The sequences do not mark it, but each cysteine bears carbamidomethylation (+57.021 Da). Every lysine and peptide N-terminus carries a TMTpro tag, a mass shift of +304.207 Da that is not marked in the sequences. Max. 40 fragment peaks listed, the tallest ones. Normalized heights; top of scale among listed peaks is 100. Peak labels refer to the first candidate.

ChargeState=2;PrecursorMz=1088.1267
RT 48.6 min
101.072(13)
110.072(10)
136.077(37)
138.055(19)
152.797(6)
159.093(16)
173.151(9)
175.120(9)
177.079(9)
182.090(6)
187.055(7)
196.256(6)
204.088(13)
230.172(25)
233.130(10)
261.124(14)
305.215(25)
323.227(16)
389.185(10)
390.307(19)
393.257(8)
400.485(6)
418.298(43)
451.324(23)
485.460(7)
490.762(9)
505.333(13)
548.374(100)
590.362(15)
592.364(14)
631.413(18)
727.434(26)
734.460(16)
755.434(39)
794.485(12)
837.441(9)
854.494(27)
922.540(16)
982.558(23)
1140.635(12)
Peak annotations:
548.374 → y2
418.298 → b1
755.434 → b4
136.077 → imm Y
854.494 → b5
727.434 → a4
305.215 → cleaved tag
982.558 → b6
451.324 → y1
390.307 → a1
734.460 → y3
922.540 → y5
159.093 → imm W
592.364 → b3
505.333 → b2
101.072 → imm Q
1140.635 → b8
Sequences that fit:
#1 ISSYVQTGISTWPK: very high, 99%
Formula: C88[13C]14H161N19[15N]4O28; Precursor mass error: +7.2 ppm; Cleavages seen: 11 of 13; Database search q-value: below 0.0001; Measured neutral mass: 2174.239 Da; Residues the ladder does not order: T7-G8, S10-T11

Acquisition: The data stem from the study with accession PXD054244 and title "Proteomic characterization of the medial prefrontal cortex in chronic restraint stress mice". Species sampled: Mus musculus. Conditions of this sample: material: medial prefrontal cortex. Digestion was done with trypsin. Data acquired on Orbitrap Fusion Lumos.